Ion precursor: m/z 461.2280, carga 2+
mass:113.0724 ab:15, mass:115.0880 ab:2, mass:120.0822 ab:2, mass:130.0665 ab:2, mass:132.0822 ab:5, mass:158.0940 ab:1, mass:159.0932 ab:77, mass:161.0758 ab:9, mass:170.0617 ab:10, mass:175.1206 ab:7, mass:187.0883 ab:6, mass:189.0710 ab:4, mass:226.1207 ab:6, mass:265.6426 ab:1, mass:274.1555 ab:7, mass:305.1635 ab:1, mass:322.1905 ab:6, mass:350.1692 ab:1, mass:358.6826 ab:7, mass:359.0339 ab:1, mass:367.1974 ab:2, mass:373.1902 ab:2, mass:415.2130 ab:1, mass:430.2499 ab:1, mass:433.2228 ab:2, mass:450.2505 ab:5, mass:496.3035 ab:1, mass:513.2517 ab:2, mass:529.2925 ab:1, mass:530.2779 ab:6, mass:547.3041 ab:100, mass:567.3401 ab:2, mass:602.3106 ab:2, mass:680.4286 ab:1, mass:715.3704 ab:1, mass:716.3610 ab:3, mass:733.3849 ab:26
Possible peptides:
1. GMWPQFR, probability 0.99
Mass error: +9.5 ppm; Intensity explained: 84%; Bonds covered: 5 of 6; Taxon: Homo sapiens; Order taken from the database: G1-M2
Annotated peaks: y4 547.3041 | imm(W) 159.0932 | y5 733.3849 | a2 161.0758 | y5-NH3^2 358.6826 | y1 175.1206 | y4^2 274.1555 | y4-NH3 530.2779 | int(PQ) 226.1207 | y2 322.1905 | y3 450.2505 | b2 189.0710 | y5-NH3 716.3610 | y5^2 367.1974 | y3-NH3 433.2228 | int(PQF) 373.1902 | imm(F) 120.0822 | y2-NH3 305.1635 | y1-NH3 158.0940 | y4-H2O 529.2925 | y4-NH3^2 265.6426

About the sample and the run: Organism(s): Homo sapiens. The data were collected using HCD fragmentation.